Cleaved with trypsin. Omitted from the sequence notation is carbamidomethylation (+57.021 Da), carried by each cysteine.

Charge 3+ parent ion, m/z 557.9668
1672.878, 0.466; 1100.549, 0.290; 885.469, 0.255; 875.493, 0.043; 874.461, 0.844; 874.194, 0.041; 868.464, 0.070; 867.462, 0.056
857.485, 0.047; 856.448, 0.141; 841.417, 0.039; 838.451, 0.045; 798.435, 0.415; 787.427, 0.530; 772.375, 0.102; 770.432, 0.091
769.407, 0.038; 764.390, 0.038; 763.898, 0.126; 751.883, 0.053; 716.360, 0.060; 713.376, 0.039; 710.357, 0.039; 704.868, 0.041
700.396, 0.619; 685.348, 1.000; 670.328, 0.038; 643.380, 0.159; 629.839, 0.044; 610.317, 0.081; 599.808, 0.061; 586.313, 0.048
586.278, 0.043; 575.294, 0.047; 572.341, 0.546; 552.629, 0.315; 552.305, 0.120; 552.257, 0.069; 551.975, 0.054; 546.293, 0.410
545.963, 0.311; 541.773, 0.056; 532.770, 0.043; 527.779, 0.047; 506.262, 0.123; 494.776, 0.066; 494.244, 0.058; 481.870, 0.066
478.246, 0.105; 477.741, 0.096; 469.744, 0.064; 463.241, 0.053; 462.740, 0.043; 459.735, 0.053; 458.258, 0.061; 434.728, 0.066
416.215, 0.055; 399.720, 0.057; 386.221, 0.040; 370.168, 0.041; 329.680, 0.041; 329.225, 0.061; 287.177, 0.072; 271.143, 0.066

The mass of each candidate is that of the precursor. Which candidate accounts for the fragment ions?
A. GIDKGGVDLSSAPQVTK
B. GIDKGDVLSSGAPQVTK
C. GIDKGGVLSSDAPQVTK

It's B: GIDKGDVLSSGAPQVTK.

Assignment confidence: 0.99
Assignments:
m/z 572.34: y5+
m/z 643.38: y6+
m/z 700.40: y7+
m/z 787.43: y8+
m/z 874.46: y9+
m/z 629.84: y13++
m/z 586.28: b6+
m/z 685.35: b7+
m/z 798.44: b8+
m/z 399.72: b8++
m/z 885.47: b9+
m/z 1100.55: b12+
m/z 458.26: y4-NH3+
m/z 769.41: y8-H2O+
m/z 856.45: y9-H2O+
m/z 867.46: b9-H2O+
m/z 434.73: b9-NH3++
m/z 477.74: b10-H2O++
m/z 478.25: b10-NH3++
m/z 506.26: b11-H2O++
m/z 541.77: b12-H2O++
m/z 551.98: precursor-H2O+++